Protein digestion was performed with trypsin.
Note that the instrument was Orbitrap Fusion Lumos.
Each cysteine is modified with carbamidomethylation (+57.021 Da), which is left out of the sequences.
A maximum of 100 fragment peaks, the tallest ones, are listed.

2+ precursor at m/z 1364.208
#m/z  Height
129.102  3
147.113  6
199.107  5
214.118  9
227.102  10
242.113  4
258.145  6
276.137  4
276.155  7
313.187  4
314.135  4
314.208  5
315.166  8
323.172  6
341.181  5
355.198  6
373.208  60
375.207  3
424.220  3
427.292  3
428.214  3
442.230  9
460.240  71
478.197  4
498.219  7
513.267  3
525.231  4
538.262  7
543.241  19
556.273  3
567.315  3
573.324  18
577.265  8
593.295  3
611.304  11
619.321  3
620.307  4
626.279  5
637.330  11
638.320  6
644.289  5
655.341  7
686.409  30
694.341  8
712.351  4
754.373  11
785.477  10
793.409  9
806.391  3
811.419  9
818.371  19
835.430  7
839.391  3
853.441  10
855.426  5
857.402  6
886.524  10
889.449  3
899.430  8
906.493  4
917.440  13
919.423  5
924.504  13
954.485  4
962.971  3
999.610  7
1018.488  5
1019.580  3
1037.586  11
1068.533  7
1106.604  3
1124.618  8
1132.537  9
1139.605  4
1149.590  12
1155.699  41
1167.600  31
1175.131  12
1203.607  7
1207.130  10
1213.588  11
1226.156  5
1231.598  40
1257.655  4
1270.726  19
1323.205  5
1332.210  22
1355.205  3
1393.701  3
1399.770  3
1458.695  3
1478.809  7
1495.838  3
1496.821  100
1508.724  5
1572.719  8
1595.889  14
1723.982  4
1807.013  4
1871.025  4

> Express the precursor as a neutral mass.
The calculation (m/z − 1.00728) × 2 returns 2726.401 Da.

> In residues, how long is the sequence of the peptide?
Its length is 26 residues.

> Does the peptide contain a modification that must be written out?
Yes. On the peptide: oxidation on M10 and deamidation on N15.

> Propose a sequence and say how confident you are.
VNTPGSVSDM[+15.9949]KVPEN[+0.9840]GVLTVLISPEK
Estimated confidence: very high, 99%

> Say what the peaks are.
147.113 y1 | 276.155 y2 | 373.208 y3 | 460.240 y4 | 573.324 y5 | 686.409 y6 | 785.477 y7 | 886.524 y8 | 999.610 y9 | 1155.699 y11 | 1270.726 y12 | 1399.770 y13 | 1496.821 y14 | 1595.889 y15 | 1723.982 y16 | 1871.025 y17 | 1207.130 y23^2 | 1257.655 y24^2 | 214.118 b2 | 315.166 b3 | 556.273 b6 | 655.341 b7 | 857.402 b9 | 1132.537 b11 | 1231.598 b12 | 1572.719 b15 | 129.102 y1-H2O | 258.145 y2-H2O | 355.198 y3-H2O | 442.230 y4-H2O | 1478.809 y14-H2O | 1807.013 y17-CH4SO | 1149.590 y22-H2O^2 | 1175.131 y23-CH4SO^2 | 538.262 b6-H2O | 637.330 b7-H2O | 638.320 b7-NH3 | 839.391 b9-H2O | 1068.533 b11-CH4SO | 1167.600 b12-CH4SO | 1213.588 b12-H2O | 1393.701 b14-CH4SO | 1508.724 b15-CH4SO | 962.971 b19-H2O^2 | 1203.607 a12 | 1332.210 p-CH4SO^2 | 1355.205 p-H2O^2 | 199.107 int TP | 227.102 int PE | 242.113 int PGS | 276.137 int M[+15.9949]K | 314.135 int SPE | 314.208 int VLT | 341.181 int PGSV | 375.207 int M[+15.9949]KV | 427.292 int LTVL | 428.214 int PGSVS | 478.197 int SDM[+15.9949]K | 498.219 int PEN[+0.9840]GV | 543.241 int PGSVSD | 611.304 int PEN[+0.9840]GVL

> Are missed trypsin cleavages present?
Yes; the enzyme missed 1, after K11.

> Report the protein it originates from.
Biopolymer transport protein ExbD/TolR (CLI71_07615, A0A0H5B023), residues 43 to 68; the same sequence is also encoded elsewhere (other genes: 2).